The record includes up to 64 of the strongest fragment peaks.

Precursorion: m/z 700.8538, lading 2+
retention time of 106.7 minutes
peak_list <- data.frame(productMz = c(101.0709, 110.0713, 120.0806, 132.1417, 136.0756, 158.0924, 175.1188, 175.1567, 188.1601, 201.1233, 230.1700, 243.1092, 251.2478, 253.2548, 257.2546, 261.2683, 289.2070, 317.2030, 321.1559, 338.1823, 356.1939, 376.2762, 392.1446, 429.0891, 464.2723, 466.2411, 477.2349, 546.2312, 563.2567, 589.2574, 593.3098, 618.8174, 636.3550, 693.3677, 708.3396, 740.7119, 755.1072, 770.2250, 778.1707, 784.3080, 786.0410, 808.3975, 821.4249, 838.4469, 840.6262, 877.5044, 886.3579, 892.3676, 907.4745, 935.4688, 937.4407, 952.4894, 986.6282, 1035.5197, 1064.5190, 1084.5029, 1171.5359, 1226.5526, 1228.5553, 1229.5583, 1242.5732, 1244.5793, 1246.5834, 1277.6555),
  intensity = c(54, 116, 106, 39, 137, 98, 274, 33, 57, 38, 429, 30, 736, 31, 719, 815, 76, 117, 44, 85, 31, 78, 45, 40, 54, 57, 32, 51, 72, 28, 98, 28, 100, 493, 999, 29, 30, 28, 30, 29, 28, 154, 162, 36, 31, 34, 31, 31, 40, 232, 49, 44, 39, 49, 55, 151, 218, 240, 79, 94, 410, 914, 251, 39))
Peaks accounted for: imm Q 101.0709; imm F 120.0806; imm Y 136.0756; y1-17 158.0924; y1 175.1188; intact tag 230.1700; a1 289.2070; b1 317.2030; y2-17 321.1559; y2 338.1823; INQ internal 356.1939; FED internal 392.1446; b2 464.2723; y3 466.2411; y4-17 563.2567; b3 593.3098; y5 693.3677; b4 708.3396; y6 808.3975; b5 821.4249; a6 907.4745; b6 935.4688; y7 937.4407; y8 1084.5029
Sequences that fit:
* (tmt)-SFEDINQYR | almost certain, 99%
Mods: a TMT 6/10/11-plex tag on the N-terminus; Monoisotopic mass: 1399.6935 Da; Precursor mass error: -0.3 ppm; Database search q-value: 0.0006; Residues the ladder does not order: none

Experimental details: Taxonomy: Mytilus galloprovincialis. Gill proteins extracted in urea/thiourea/CHAPS, pooled (4 gills), acetone-precipitated, reduced, alkylated, trypsin-digested, TMT6plex-labelled, high-pH reversed-phase fractionated (8 fractions); nanoLC-MS/MS on an LTQ Orbitrap Elite. Recorded for this sample: run type: fraction series; material: gills; mixed conditions: control, solvent control (acetone) and TDCPP 10 µg/L at 7 and 28 days; extract: high pH reversed-phase peptide fraction; fraction: fraction 3. The protease here was trypsin. Spectra were acquired on LTQ Orbitrap Elite.